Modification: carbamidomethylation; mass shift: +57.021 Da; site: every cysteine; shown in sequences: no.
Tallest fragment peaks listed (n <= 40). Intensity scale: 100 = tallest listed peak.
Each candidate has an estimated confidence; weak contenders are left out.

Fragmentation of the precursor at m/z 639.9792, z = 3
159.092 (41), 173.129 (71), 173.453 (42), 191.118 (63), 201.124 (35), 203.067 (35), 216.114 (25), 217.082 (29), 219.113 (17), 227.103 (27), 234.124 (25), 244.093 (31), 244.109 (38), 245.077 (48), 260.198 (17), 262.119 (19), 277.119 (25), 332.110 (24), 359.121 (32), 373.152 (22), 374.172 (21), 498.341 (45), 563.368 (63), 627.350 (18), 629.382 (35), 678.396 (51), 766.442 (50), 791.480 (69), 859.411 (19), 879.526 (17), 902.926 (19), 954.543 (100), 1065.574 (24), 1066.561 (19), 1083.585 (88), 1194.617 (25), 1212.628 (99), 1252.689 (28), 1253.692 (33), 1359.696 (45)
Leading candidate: LSDENFEEYLDRFLK (prob. 0.99)
Matched intensity: 66%
Backbone bonds with an ion: 10 of 14
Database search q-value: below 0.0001
Protein's organism: Fusobacterium nucleatum
Observed mass: 1916.916 Da
Order taken from the database: D3-N5, R12-F13, L14-K15
Fragment assignments: y2 260.20, y4 563.37, y5 678.40, y6 791.48, y7 954.54, y8 1083.59, y9 1212.63, y10 1359.70, y13^2+ 859.41, y14^2+ 902.93, b2 201.12, y8-H2O 1065.57, y8-NH3 1066.56, y9-H2O 1194.62, a2 173.13, int(SD) 203.07, int(DE-CO) 217.08, int(NF-CO) 234.12, int(EN) 244.09, int(DE) 245.08, int(NF) 262.12, int(FE) 277.12, int(SDE) 332.11, int(DEN) 359.12

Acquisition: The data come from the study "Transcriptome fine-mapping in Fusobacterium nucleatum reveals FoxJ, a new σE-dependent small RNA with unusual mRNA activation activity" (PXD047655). Origin (species): Fusobacterium nucleatum subsp. nucleatum ATCC 23726. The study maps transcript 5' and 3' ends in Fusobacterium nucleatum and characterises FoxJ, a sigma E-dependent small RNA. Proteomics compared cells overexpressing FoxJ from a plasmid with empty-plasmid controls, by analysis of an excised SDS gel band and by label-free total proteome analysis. Experimental condition: strain: ATCC 23726; material: cells; genome: NZ_CP028109.1. The proteins had been digested by trypsin. MS instrument: Orbitrap Fusion | fragmentation: HCD.